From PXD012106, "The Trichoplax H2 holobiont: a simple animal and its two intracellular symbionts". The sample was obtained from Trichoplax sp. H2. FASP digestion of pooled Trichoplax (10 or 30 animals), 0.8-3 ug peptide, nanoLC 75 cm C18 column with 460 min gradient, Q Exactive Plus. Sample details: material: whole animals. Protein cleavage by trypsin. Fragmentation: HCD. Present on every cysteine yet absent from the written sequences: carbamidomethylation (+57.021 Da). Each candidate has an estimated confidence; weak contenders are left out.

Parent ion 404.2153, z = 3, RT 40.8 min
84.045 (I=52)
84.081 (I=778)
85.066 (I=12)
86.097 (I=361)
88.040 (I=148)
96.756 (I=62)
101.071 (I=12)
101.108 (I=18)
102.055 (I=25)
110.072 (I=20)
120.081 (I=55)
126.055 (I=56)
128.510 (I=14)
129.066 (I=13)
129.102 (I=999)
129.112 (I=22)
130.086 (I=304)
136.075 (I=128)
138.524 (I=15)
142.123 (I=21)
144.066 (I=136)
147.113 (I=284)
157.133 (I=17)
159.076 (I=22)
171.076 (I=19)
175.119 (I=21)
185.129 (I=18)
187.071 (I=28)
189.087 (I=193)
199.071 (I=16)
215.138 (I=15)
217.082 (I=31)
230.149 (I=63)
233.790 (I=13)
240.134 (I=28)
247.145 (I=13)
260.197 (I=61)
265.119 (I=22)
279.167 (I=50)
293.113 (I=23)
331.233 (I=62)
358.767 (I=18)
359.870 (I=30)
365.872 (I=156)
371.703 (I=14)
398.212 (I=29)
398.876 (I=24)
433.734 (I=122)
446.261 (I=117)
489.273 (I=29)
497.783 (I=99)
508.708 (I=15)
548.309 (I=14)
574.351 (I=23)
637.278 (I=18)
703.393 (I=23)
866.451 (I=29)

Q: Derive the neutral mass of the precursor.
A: 1209.624 Da, obtained as 3 × (m/z − 1.00728).

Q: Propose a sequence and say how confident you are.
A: SEKKYDEAIK
Reliability: very strong

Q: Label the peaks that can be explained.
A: E-H2O immonium at 84.045, K-NH3 immonium at 84.081, L/I immonium at 86.097, D immonium at 88.040, K immonium at 101.108, E immonium at 102.055, y1-H2O at 129.102, y1-NH3 at 130.086, Y immonium at 136.075, y1 at 147.113, a2 at 189.087, b2-H2O at 199.071, b2 at 217.082, y2 at 260.197, y3 at 331.233, parent-H2O^3 at 398.212, y7^2 at 433.734, y8-NH3^2 at 489.273, y8^2 at 497.783

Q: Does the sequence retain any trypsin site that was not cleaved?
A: 2 left uncut: after K3 and K4.

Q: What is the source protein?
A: N-alpha-acetyltransferase 15, NatA auxiliary subunit (TRIADDRAFT_25871, B3RYH3, Trichoplax adhaerens), residues 91 to 100.

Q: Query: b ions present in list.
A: b2.

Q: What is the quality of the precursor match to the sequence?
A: Taking 404.2153 as the calculated m/z, the error equals 0.0 ppm.